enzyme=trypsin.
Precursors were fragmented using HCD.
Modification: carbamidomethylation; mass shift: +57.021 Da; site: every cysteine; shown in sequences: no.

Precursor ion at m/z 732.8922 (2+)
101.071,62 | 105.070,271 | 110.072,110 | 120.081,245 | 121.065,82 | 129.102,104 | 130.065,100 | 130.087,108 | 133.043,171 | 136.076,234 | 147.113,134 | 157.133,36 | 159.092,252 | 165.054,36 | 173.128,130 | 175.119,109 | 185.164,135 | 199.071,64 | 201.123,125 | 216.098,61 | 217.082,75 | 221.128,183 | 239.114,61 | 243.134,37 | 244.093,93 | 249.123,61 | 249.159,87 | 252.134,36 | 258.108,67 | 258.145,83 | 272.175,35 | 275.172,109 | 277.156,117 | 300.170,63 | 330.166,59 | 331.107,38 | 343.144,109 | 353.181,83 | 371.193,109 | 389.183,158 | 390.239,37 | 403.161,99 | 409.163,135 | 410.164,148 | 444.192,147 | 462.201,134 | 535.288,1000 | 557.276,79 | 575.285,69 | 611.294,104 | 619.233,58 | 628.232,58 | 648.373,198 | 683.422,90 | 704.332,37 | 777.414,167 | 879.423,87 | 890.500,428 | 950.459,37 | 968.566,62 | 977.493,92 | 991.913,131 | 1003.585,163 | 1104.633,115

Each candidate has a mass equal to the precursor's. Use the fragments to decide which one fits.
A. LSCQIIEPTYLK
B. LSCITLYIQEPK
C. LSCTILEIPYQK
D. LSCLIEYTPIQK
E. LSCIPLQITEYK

Answer: C, LSCTILEIPYQK.

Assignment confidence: 99%
Assignments:
immonium Q 101.071
y1-H2O 129.102
y1-NH3 130.087
immonium C(cam) 133.043
immonium Y 136.076
y1 147.113
a2 173.128
b2 201.123
int LE 243.134
y2-NH3 258.145
y2 275.172
b3-H2O 343.144
int PYQ 389.183
b4-H2O 444.192
b4 462.201
y4 535.288
b5-H2O 557.276
b5 575.285
y5 648.373
y6 777.414
y7 890.500
y8 1003.585
y9 1104.633